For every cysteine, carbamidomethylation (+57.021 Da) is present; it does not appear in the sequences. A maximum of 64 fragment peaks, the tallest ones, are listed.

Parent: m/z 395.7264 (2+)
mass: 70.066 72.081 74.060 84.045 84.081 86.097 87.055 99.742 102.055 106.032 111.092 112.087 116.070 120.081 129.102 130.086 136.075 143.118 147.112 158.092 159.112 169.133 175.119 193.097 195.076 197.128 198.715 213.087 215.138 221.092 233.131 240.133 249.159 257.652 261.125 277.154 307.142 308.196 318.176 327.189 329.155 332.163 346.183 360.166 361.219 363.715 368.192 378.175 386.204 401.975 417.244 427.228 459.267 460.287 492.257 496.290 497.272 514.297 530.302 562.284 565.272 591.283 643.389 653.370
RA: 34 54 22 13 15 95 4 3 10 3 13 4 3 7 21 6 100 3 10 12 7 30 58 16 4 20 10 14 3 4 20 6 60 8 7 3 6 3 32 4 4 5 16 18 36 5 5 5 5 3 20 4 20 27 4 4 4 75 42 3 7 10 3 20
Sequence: YLPVGNK (confidence 0.95)
Calculated monoisotopic mass: 789.4385 Da
Matched intensity: 54%
Cleavages seen: 4 of 6
Neutral mass: 789.438 Da
Order not fixed by the main ion series: Y1-L2, G5-N6
Annotation: 70.066 = immonium P | 72.081 = immonium V | 84.081 = immonium K-NH3 | 86.097 = immonium L/I | 87.055 = immonium N | 129.102 = y1-H2O | 130.086 = y1-NH3 | 136.075 = immonium Y | 147.112 = y1 | 169.133 = int(PV-CO) | 197.128 = int(PV) | 249.159 = a2 | 257.652 = y5^2 | 277.154 = b2 | 318.176 = y3 | 368.192 = int(PVGN) | 417.244 = y4 | 497.272 = y5-NH3 | 514.297 = y5

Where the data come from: organism=Schistosoma mansoni. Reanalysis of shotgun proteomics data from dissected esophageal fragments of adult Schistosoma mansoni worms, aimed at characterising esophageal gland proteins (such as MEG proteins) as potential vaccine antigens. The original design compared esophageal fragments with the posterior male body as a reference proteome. Recorded for this sample: material: esophageal fragment of adult worm; time: adult, 45 days after mouse infection. The enzyme used for digestion was trypsin. The instrument used was Q Exactive HF.